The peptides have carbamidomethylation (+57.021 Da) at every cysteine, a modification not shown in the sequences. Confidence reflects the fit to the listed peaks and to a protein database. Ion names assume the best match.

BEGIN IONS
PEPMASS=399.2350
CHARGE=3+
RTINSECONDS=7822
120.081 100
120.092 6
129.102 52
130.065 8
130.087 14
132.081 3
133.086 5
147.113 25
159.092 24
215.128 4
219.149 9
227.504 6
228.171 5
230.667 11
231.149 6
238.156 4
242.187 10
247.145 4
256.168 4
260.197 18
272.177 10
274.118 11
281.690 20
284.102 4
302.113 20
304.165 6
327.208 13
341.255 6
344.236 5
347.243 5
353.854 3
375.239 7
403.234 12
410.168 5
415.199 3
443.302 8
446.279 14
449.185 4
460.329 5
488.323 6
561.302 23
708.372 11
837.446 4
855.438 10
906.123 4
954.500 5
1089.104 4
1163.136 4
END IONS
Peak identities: 147.11 = y_1 +K, 260.20 = y_2 +I, 446.28 = y_3 +W, 561.30 = y_4 +D, 708.37 = y_5 +F, 855.44 = y_6 +F, 954.50 = y_7 +V, 242.19 = b_2 +LK, 341.26 = b_3 +V, 488.32 = b_4 +F, 129.10 = y_1-H2O, 130.09 = y_1-NH3, 215.13 = y_3-NH3++, 460.33 = a_4, 219.15 = VF-CO internal, 228.17 = KV internal, 247.15 = VF internal, 274.12 = DW-CO internal, 302.11 = DW internal, 375.24 = KVF internal, 410.17 = FFD internal, 415.20 = DWI internal, 449.19 = FDW internal, 120.08 = imm. F, 159.09 = imm. W
Peptide call: LKVFFDWIK (very high)
Mods: none
Backbone bonds with an ion: 7 of 8
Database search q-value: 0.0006
Residues whose order the peaks leave open: L1-K2

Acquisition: The sample under study is from Saccharomyces cerevisiae. Conditions of this sample: material: mitochondria. Proteins were digested with trypsin. The instrument was Orbitrap Exploris 480.